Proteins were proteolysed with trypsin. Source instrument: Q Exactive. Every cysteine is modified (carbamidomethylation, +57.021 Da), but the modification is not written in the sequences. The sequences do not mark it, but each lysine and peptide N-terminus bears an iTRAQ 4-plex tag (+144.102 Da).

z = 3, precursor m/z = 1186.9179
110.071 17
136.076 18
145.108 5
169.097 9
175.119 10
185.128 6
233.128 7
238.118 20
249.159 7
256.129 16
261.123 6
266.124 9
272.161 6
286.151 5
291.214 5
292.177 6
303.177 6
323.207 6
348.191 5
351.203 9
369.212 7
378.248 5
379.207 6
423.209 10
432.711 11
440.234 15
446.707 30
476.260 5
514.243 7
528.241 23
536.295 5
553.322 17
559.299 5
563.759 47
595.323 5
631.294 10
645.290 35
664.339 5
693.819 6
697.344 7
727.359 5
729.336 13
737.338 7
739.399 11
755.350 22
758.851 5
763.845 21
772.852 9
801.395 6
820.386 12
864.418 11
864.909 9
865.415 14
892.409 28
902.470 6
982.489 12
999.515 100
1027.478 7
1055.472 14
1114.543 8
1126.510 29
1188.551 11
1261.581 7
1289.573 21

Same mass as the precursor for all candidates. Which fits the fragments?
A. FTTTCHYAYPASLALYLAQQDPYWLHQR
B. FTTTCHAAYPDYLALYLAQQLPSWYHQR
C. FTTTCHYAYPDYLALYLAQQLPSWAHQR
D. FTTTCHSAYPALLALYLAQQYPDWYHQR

A = FTTTCHYAYPASLALYLAQQDPYWLHQR.

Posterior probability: 99%
Matched peaks:
ion	m/z
imm(H)	110.071
imm(Y)	136.076
tag ion	145.108
PA internal	169.097
y1+	175.119
LA internal	185.128
YP-CO internal	233.128
PAS-H2O internal	238.118
PAS internal	256.129
YP internal	261.123
HQ internal	266.124
ASL internal	272.161
y2-NH3+	286.151
b1+	292.177
y2+	303.177
ALY internal	348.191
PASL internal	369.212
LHQ internal	379.207
y3-NH3+	423.209
y3+	440.234
b6++	446.707
b3-H2O+	476.260
b7++	528.241
y4-NH3+	536.295
y4+	553.322
b8++	563.759
b4+	595.323
b9++	645.290
b10++	693.819
PYWLH internal	697.344
a5+	727.359
b11++	729.336
b5-H2O+	737.338
y5+	739.399
b5+	755.350
b12-H2O++	763.845
b12++	772.852
b13-H2O++	820.386
a6+	864.418
b14++	864.909
b14++ M+1	865.415
b6+	892.409
y6+	902.470
y7-NH3+	982.489
y7+	999.515
a7+	1027.478
b7+	1055.472
y8+	1114.543
b8+	1126.510
a9+	1261.581
b9+	1289.573